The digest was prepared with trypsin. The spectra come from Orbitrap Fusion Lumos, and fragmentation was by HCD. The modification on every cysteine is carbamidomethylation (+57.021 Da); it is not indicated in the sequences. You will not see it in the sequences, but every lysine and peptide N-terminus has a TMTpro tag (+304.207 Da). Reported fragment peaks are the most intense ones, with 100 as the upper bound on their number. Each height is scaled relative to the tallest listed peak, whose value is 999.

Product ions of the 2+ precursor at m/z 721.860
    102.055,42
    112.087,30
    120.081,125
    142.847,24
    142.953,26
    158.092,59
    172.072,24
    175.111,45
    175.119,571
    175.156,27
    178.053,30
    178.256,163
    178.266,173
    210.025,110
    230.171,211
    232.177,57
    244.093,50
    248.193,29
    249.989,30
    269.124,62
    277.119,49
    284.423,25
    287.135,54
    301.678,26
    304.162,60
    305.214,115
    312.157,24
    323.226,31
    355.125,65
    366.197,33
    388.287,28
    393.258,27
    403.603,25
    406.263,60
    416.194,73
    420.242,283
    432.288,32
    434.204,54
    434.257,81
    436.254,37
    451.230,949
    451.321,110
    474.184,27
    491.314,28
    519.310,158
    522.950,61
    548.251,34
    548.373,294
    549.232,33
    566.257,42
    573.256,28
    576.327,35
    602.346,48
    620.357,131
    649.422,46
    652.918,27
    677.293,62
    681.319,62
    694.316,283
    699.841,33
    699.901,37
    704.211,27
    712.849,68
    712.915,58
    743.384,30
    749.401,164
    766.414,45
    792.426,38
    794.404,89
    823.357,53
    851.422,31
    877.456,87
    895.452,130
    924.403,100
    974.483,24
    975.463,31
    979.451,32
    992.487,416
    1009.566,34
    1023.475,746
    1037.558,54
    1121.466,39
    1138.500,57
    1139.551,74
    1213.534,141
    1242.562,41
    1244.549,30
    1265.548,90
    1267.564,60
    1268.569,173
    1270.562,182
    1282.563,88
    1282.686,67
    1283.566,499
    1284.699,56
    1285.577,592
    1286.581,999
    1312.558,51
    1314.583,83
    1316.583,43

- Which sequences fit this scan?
  1) DVTEQDFER 99%

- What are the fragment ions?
  175.119 is y1; 304.162 is y2; 451.230 is y3; 566.257 is y4; 694.316 is y5; 823.357 is y6; 924.403 is y7; 1023.475 is y8; 420.242 is b1; 519.310 is b2; 620.357 is b3; 749.401 is b4; 877.456 is b5; 992.487 is b6; 1139.551 is b7; 158.092 is y1-NH3; 287.135 is y2-NH3; 434.204 is y3-NH3; 548.251 is y4-H2O; 549.232 is y4-NH3; 677.293 is y5-NH3; 602.346 is b3-H2O; 974.483 is b6-H2O; 975.463 is b6-NH3; 491.314 is a2; 712.849 is p-H2O++; 244.093 is internal QD; 277.119 is internal FE; 474.184 is internal TEQD; 102.055 is imm(E); 112.087 is imm(R-NH3); 120.081 is imm(F); 305.214 is whole tag
Probable second peptide in the scan: ESCLTPK/2 at m/z 721.91, with 451.321 is y1; 548.373 is y2; 649.422 is y3; 681.319 is b3; 794.404 is b4; 895.452 is b5; 1009.566 is y6